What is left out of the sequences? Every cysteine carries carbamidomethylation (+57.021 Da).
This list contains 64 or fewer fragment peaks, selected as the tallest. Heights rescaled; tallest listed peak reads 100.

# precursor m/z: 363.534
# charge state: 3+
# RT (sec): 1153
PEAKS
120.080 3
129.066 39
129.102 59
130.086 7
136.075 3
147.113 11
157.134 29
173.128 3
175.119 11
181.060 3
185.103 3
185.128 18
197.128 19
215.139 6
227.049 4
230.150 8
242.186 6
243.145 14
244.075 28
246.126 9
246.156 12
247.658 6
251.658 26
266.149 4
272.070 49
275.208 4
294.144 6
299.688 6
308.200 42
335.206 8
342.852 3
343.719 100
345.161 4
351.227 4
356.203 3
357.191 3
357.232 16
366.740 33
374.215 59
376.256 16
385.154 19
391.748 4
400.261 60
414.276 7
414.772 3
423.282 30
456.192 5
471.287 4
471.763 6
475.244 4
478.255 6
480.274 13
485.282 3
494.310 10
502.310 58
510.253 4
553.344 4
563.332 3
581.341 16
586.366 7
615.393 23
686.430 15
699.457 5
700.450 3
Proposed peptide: ECLALKQAR [0.99]
PTMs: only the fixed ones; Intensity explained: 60%; Backbone bonds with an ion: 8 of 8; Precursor neutral mass: 1087.580 Da
Fragment matches:
- y1, 175.119
- y2, 246.156
- y3, 374.215
- y4, 502.310
- y4 2+, 251.658
- y5, 615.393
- y5 2+, 308.200
- y6, 686.430
- y6 2+, 343.719
- y7 2+, 400.261
- y8 2+, 480.274
- y3-H2O, 356.203
- y3-NH3, 357.191
- y4-NH3, 485.282
- y4-NH3 2+, 243.145
- y5-NH3 2+, 299.688
- y6-NH3 2+, 335.206
- y7-NH3 2+, 391.748
- y8-NH3 2+, 471.763
- b2-H2O, 272.070
- b3-H2O, 385.154
- b4-H2O, 456.192
- int(LA-CO), 157.134
- int(LA), 185.128
- int(LK), 242.186
- int(CLA), 345.161

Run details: Conditions of this sample: run type: standard. Fragment ions were generated by HCD. The sample consists of synthetic peptides.